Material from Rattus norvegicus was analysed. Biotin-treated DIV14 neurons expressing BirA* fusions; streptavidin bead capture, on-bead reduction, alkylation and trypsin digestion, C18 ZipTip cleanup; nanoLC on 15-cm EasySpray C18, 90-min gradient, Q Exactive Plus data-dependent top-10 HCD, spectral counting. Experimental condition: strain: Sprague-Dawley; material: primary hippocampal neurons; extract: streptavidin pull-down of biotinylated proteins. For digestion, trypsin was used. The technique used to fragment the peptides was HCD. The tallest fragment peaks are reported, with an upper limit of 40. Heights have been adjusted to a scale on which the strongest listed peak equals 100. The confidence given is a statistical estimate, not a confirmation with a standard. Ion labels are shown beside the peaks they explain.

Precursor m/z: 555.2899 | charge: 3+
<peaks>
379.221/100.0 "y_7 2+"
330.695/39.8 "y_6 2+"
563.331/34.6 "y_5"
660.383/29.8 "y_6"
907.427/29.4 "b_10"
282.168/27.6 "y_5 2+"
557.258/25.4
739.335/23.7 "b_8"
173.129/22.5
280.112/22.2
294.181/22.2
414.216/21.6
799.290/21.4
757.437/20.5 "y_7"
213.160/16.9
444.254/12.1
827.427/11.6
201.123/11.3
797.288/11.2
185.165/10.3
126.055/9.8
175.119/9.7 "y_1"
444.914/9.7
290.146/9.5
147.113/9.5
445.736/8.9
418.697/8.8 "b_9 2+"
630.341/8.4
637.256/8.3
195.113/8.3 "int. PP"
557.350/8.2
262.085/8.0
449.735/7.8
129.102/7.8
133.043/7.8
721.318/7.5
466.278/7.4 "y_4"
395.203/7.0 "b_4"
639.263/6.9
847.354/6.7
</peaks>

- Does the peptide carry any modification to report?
  No reportable modification.

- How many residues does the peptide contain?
  The peptide has 17 residues.

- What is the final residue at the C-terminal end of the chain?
  Arginine (R).

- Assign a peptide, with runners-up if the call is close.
  SGHLAGSEPAPPPPPPR, probability 99%

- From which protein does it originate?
  Catenin delta 2 (Ctnnd2, F1M787), residues 210 to 226.

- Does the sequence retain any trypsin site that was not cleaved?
  No site was missed.

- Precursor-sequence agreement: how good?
  The computed m/z is 555.2899; the error is therefore 0.0 ppm.